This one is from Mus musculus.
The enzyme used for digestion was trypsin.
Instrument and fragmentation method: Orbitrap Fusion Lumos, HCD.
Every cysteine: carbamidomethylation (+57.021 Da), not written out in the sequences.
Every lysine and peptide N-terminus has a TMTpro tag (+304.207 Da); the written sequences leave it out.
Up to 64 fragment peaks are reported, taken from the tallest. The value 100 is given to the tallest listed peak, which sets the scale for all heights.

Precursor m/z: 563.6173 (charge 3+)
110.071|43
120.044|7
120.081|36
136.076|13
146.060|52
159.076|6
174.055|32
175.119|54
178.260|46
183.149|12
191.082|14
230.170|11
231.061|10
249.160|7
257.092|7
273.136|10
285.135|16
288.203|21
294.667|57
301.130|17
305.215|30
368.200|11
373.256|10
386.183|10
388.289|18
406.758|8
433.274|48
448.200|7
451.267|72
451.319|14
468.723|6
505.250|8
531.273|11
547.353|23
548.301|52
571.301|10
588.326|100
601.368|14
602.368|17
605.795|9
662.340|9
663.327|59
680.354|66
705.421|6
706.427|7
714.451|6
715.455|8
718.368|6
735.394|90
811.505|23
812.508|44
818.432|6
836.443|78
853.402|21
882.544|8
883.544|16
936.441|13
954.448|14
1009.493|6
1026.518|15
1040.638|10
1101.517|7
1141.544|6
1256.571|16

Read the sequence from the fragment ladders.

The precursor at m/z 563.6173, charge 3+, has a neutral mass of 1687.830 Da.

y ladder from the C-terminus, baseline water + proton = 19.018:
y1 175.119: +156.101 = R
y2 288.203: +113.084 = L/I
y3 451.267: +163.064 = Y
y4 588.326: +137.059 = H
y5 735.394: +147.068 = F
y6 836.443: +101.049 = T
y7 1026.518: +190.075 = W(+3.99)
y8 1141.544: +115.026 = D
y9 1256.571: +115.027 = D
End of the y ladder to MH+: 432.27 = Q with the terminal +304.21

The b series is read from the N-terminus and starts from a proton (1.007):
b1 433.274: +432.267 = Q with the terminal +304.21
b2 548.301: +115.027 = D
b3 663.327: +115.026 = D
b4 853.402: +190.075 = W(+3.99)
b5 954.448: +101.046 = T
b6 1101.517: +147.069 = F

Calculated mass 1687.828 Da; matched peptide QDDW[Trp->Kynurenin]TFHYLR. The masses do not tell L from I, so that choice is not read from the ladders.

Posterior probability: 90%
Interpreted peaks:
mz,ion
110.071,immonium H
120.081,immonium F
136.076,immonium Y
175.119,y1
231.061,internal DD
273.136,internal HY-CO
285.135,internal FH
288.203,y2
294.667,y4 2+
301.130,internal HY
305.215,tag ion
368.200,y5 2+
386.183,internal TFH
433.274,b1
448.200,internal FHY
451.267,y3
505.250,y7-NH3 2+
531.273,b2-NH3
548.301,b2
571.301,y4-NH3
588.326,y4
663.327,b3
718.368,y5-NH3
735.394,y5
818.432,y6-H2O
836.443,y6
853.402,b4
936.441,b5-H2O
954.448,b5
1009.493,y7-NH3
1026.518,y7
1101.517,b6
1141.544,y8
1256.571,y9